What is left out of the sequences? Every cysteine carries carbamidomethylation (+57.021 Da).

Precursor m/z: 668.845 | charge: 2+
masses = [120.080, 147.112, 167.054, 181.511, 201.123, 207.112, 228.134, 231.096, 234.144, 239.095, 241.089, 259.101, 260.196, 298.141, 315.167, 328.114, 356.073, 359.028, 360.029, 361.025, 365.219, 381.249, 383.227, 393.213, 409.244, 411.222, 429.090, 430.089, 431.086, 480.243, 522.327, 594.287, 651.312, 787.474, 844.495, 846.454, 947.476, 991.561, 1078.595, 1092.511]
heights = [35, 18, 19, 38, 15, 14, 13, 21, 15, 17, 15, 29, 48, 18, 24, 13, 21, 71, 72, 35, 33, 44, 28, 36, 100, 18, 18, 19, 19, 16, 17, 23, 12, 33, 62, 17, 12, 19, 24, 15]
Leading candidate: EESFGPIMVISK, 99%
Mods: none
Molecular formula: C60H97N13O19S
Calculated monoisotopic mass: 1335.6744 Da
Matched intensity: 21%
Backbone bonds with an ion: 6 of 11
Observed mass: 1335.675 Da
Ion assignments: [(120.080, "immonium F"), (147.112, "y1"), (231.096, "a2"), (234.144, "y2"), (328.114, "b3-H2O"), (787.474, "y7"), (844.495, "y8"), (991.561, "y9"), (1078.595, "y10")]

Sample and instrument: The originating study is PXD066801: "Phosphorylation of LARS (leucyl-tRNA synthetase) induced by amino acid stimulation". This sample is of Homo sapiens origin. The study asks which post-translational modifications leucyl-tRNA synthetase (LARS) acquires when cells are stimulated with amino acids, linked to its lysosomal, mTORC1-activating role. FLAG-tagged LARS expressed in HEK293T cells was affinity-purified after 24 h amino acid starvation or after 1 h amino acid restimulation, and the LARS gel band was analysed for phosphorylation. Recorded for this sample: strain: HEK293T; material: cells; genotype: overexpression of FLAG-tagged LARS; extract: anti-FLAG affinity purification, in-gel digest of LARS band. Digestion was done with trypsin. Measurements were performed with Orbitrap Eclipse as the instrument.